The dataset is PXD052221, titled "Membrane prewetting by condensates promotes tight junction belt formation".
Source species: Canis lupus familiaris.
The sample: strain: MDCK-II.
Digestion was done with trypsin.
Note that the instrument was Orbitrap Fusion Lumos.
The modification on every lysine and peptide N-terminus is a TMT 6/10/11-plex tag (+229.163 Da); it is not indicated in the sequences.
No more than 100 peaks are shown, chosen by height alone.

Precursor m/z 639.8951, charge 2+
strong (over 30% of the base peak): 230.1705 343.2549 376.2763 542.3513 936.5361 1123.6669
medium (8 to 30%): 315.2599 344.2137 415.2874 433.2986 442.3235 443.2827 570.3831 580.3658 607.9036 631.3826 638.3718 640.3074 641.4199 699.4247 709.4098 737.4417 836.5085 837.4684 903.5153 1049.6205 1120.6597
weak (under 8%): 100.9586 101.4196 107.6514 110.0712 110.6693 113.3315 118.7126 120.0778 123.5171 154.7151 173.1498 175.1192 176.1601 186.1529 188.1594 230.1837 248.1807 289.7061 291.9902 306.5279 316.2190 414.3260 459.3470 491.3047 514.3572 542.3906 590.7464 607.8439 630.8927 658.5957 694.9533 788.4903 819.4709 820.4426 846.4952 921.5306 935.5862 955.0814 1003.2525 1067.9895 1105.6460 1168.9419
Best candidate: IVQEFGK
How sure: 0.99
Next best: none close
Modifications: only the fixed ones | Calculated mass: 1277.7749 Da | Share of listed intensity explained: 51% | Cleavages seen: 6 of 6 | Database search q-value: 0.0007 | Protein: STAM-binding protein (STAMBP, A0A8C0SUA9) | Organism: Canis lupus | Precursor neutral mass: 1277.776 Da
Fragment ions: whole tag at 230.17, a1 at 315.26, b1 at 343.25, y1 at 376.28, a2 at 414.33, y2-H2O at 415.29, y2 at 433.30, b2 at 442.32, a3 at 542.39, b3 at 570.38, y3 at 580.37, prec-H2O 2+ at 630.89, prec-NH3 2+ at 631.38, b4 at 699.42, y4 at 709.41, y5-NH3 at 820.44, y5 at 837.47, b5 at 846.50, b6 at 903.52, y6 at 936.54